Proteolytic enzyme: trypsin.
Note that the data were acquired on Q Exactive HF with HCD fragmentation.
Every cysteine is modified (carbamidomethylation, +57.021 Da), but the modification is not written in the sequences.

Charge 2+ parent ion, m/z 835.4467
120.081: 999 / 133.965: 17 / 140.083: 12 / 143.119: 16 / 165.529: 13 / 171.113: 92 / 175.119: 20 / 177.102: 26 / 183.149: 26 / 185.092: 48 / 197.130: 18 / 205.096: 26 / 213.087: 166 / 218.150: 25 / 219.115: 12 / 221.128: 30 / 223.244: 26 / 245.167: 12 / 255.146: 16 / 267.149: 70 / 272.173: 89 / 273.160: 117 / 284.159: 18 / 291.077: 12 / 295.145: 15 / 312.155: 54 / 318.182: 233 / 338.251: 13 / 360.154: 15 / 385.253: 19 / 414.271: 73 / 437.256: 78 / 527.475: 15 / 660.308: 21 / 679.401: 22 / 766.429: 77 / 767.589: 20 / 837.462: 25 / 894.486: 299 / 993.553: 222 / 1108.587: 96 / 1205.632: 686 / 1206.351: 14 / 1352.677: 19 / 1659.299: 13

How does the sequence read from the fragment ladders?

Charge 2+ and m/z 835.4467 put the neutral mass of the precursor at 1668.879 Da.

Starting from water plus a proton (19.018), the y series reads from the C-terminus:
y1 175.119: +156.101 = R
y2 272.173: +97.054 = P
y3 385.253: +113.080 = L/I
y5 679.401: +294.148 = a gap consistent with F + F
y6 766.429: +87.028 = S
y7 837.462: +71.033 = A
y8 894.486: +57.024 = G
y9 993.553: +99.067 = V
y10 1108.587: +115.034 = D
y11 1205.632: +97.045 = P
Step from the final y ion to the whole peptide (MH+): 464.25 = a gap that this step does not resolve

We read the b series from the N-terminus, starting from a proton (1.007):
b2 171.113: +170.106 = possibly A + V, or G + L/I
b3 318.182: +147.069 = F

From b 318.182, y 1205.632 and the neutral mass: 147.08 = F

Result: [170.106]FFPDVGAS[294.148]LPR, incomplete where a mass is shown. L stands for leucine or isoleucine, which have the same mass.

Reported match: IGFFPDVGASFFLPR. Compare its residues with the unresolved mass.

170.106 = IG (calculated 170.106)
294.148 = FF (calculated 294.137)
Peptide mass: 1668.866 Da (calculated).

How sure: 99%
Peaks accounted for: 175.119 y1, 272.173 y2, 385.253 y3, 679.401 y5, 766.429 y6, 837.462 y7, 894.486 y8, 993.553 y9, 1108.587 y10, 1205.632 y11, 171.113 b2, 318.182 b3, 255.146 y2-NH3, 143.119 a2, 177.102 int GF-CO, 185.092 int PD-CO, 205.096 int GF, 213.087 int PD, 267.149 int FF-CO, 295.145 int FF, 312.155 int PDV, 360.154 int FPD, 120.081 immonium F